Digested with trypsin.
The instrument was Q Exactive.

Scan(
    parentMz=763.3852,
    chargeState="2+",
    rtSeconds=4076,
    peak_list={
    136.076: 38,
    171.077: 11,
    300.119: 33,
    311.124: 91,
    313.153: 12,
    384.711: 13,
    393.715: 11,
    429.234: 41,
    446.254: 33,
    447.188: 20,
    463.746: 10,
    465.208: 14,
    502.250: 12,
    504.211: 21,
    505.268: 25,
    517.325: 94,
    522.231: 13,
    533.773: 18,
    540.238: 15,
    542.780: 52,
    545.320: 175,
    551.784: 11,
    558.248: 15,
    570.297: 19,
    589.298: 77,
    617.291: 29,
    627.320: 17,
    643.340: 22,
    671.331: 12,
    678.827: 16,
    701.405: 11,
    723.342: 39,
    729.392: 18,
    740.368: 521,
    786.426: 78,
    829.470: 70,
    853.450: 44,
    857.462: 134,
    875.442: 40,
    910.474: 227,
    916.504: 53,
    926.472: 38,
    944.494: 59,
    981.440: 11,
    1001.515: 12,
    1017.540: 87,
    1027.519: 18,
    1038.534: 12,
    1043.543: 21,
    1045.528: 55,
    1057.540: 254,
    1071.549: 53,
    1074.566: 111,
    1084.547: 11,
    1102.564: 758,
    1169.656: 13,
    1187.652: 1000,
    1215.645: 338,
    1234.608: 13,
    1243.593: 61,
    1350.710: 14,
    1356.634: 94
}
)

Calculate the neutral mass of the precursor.
From (m/z − 1.00728) × 2 we get 1524.756 Da.

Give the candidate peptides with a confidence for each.
FRAAVPSGASTGIYE 99%

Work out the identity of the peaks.
136.076 (imm. Y); 311.124 (y2); 313.153 (int PSGA); 384.711 (b8-H2O++); 393.715 (b8++); 429.234 (b9++); 446.254 (b4); 463.746 (b10-H2O++); 517.325 (a5); 542.780 (b12-H2O++); 545.320 (b5); 551.784 (b12++); 786.426 (b8); 829.470 (a9); 857.462 (b9); 916.504 (a10); 926.472 (b10-H2O); 944.494 (b10); 981.440 (y10); 1027.519 (b11-H2O); 1074.566 (a12); 1084.547 (b12-H2O); 1102.564 (b12); 1187.652 (a13); 1215.645 (b13)

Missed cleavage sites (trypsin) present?
1 missed: after R2.

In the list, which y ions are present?
y2 and y10.

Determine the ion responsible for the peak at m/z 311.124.
m/z 311.124: y2, the last 2 residues (YE), charge 1+.

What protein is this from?
Gamma-enolase (Eno2, P17183), residues 31 to 45 (not unique: other genes encoding it, 3).